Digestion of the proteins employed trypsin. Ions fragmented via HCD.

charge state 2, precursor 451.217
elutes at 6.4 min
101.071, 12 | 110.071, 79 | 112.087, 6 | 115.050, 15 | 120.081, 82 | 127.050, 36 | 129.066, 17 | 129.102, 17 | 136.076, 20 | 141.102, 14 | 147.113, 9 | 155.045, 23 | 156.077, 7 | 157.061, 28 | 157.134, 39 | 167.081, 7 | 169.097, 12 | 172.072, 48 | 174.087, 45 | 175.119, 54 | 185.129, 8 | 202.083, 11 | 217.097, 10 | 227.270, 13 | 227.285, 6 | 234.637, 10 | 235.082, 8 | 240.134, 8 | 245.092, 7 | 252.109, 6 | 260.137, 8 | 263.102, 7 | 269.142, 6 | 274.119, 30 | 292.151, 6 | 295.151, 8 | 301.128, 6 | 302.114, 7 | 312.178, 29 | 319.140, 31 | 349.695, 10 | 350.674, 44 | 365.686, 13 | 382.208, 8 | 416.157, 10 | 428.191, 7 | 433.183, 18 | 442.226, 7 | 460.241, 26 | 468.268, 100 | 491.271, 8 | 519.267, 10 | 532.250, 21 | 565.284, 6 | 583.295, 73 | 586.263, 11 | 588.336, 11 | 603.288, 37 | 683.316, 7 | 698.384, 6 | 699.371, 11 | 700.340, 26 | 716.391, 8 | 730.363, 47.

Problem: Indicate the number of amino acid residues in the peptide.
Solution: Residues: 8.

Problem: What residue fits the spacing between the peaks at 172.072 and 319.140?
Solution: The distance between the peaks is 147.068, which fits the residue mass of phenylalanine (F), 147.068.

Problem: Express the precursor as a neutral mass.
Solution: Mass (neutral) 900.419 Da, computed as (m/z − 1.00728) × 2.

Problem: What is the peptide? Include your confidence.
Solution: GNFDGVHR
Confidence: confident

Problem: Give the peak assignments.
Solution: imm H at 110.071 | imm R-NH3 at 112.087 | imm F at 120.081 | b2-NH3 at 155.045 | b2 at 172.072 | y1 at 175.119 | y4++ at 234.637 | int(FD) at 263.102 | y5++ at 292.151 | y2-NH3 at 295.151 | b3-H2O at 301.128 | b3-NH3 at 302.114 | y2 at 312.178 | b3 at 319.140 | y6++ at 365.686 | b4-H2O at 416.157 | y4 at 468.268 | y5-H2O at 565.284 | y5 at 583.295 | y6 at 730.363

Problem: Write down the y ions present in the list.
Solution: y1, y2, y4, y5 and y6.

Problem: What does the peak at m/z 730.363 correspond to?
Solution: The identity of the m/z 730.363 peak is y6: the last 6 residues (FDGVHR), charge 1+.

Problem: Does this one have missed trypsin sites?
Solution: None were missed.

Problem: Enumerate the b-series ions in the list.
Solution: b2 and b3.